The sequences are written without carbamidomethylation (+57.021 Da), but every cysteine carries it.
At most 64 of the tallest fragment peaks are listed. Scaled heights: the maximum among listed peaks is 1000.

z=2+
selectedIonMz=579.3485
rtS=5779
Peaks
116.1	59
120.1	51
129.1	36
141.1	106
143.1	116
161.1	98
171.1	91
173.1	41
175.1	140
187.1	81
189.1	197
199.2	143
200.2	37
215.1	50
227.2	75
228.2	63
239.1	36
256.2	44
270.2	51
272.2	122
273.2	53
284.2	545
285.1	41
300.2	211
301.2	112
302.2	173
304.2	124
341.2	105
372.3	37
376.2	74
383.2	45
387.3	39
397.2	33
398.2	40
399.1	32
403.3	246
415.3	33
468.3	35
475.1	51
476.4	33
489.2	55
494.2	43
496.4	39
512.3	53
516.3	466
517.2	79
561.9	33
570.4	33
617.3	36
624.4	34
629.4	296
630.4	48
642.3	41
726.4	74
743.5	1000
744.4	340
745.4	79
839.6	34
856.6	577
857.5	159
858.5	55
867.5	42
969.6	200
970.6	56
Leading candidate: STLLNLLVER [99%]
PTMs: none | Calculated mass: 1156.6816 Da | Mass error: +0.8 ppm | Matched intensity: 69% | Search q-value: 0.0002 | Protein match: tRNA modification GTPase MnmE (mnmE, A0A7Y7QVE7) | Precursor neutral mass: 1156.682 Da
Peak labels: y_1 +R at 175.1, y_2 +E at 304.2, y_3 +V at 403.3, y_4 +L at 516.3, y_5 +L at 629.4, y_6 +N at 743.5, y_6 2+ at 372.3, y_7 +L at 856.6, y_8 +L at 969.6, b_2 +ST at 189.1, b_3 +L at 302.2, b_4 +L at 415.3, b_6 +NL at 642.3, y_6-NH3 at 726.4, y_7-NH3 at 839.6, b_2-H2O at 171.1, b_3-H2O at 284.2, b_4-H2O at 397.2, b_5-NH3 at 512.3, b_6-H2O at 624.4, a_2 at 161.1, a_4 at 387.3, precursor-H2O 2+ at 570.4, y_4 M+1 at 517.2, y_5 M+1 at 630.4, y_6 M+1 at 744.4, y_7 M+1 at 857.5, y_8 M+1 at 970.6

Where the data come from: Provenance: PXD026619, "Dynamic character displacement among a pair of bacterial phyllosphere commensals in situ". Organisms in this study: Rhizobium sp. Leaf68 and Sphingomonas sp. Leaf257. Digestion: trypsin. MS instrument: Orbitrap Fusion | fragmentation: HCD. Fragments were measured at unit resolution, so match them within 0.5 m/z.